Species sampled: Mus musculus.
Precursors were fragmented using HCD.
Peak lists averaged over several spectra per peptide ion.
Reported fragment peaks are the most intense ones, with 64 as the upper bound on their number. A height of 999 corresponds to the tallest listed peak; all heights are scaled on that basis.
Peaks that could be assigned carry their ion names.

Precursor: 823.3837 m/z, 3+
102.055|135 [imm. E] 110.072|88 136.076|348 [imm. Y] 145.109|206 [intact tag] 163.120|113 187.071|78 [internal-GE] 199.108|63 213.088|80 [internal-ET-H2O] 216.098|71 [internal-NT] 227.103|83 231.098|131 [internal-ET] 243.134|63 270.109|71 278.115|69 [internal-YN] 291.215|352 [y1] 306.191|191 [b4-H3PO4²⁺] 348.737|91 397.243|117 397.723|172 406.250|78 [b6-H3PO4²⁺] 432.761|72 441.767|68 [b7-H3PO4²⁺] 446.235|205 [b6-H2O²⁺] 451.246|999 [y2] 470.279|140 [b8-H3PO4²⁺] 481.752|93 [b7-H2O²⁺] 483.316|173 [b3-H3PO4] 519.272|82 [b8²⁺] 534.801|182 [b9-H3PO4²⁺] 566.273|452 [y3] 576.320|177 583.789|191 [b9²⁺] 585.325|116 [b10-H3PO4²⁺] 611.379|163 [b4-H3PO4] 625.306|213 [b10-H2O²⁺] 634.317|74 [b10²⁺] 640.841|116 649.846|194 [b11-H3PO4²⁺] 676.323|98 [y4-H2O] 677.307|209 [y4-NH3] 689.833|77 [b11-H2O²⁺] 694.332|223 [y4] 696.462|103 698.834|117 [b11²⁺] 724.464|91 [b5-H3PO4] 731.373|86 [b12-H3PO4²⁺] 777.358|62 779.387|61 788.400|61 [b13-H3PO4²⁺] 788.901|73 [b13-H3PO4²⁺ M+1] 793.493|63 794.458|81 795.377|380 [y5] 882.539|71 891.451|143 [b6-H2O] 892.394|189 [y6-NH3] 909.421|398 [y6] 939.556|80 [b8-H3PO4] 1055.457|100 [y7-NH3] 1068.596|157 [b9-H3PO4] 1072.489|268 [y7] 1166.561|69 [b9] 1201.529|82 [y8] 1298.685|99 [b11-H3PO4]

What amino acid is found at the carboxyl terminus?
Lysine, K.

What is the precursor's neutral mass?
Neutral mass = 3 × (m/z − 1.00728) = 2467.129 Da.

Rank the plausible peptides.
1. (+144.10)-RLS(+79.97)QISAGETEYNTQDC(+57.02)K(+144.10) | 0.98

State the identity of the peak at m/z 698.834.
The signal at m/z 698.834 corresponds to b11²⁺, namely the first 11 residues (RLSQISAGETE), charge 2+.